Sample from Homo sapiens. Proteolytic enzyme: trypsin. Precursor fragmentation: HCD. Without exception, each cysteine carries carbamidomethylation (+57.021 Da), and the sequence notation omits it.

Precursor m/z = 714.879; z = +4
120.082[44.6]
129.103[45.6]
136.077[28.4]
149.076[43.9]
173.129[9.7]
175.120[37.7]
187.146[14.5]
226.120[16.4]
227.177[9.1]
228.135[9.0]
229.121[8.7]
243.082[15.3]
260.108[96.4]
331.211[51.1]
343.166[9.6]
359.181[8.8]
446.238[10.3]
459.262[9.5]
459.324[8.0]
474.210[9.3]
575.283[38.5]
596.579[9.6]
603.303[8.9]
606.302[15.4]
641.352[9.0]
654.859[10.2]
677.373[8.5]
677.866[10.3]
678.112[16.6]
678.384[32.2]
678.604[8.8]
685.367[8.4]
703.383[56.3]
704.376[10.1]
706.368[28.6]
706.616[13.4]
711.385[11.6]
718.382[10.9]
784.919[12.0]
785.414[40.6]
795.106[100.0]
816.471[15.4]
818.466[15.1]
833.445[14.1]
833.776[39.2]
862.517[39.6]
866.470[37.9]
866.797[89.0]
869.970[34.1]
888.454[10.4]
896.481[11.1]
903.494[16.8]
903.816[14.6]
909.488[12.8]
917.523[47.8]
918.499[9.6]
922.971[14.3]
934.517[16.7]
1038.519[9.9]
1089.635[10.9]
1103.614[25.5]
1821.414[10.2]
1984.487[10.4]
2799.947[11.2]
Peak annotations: 175.12 -> y1+, 331.21 -> y3+, 446.24 -> y4+, 575.28 -> y5+, 703.38 -> y6+, 816.47 -> y7+, 917.52 -> y8+, 459.26 -> y8++, 1103.61 -> y10+, 711.39 -> y13++, 784.92 -> y14++, 869.97 -> y16++, 677.37 -> y18+++, 795.11 -> y21+++, 833.45 -> y22+++, 866.47 -> y23+++, 260.11 -> b2+, 359.18 -> b3+, 474.21 -> b4+, 718.38 -> b12++, 685.37 -> y6-H2O+, 243.08 -> b2-NH3+, 226.12 -> int(PQ), 228.14 -> int(QV), 343.17 -> int(QVD), 120.08 -> immonium F, 136.08 -> immonium Y, 833.78 -> y22+++ M+1, 866.80 -> y23+++ M+1
Leading candidate: MQVDPQKYKGIFNGFSVTLKEDGVR
Est. probability: 99%
Monoisotopic mass: 2855.4640 Da | Matched intensity: 61% | Precursor neutral mass: 2855.487 Da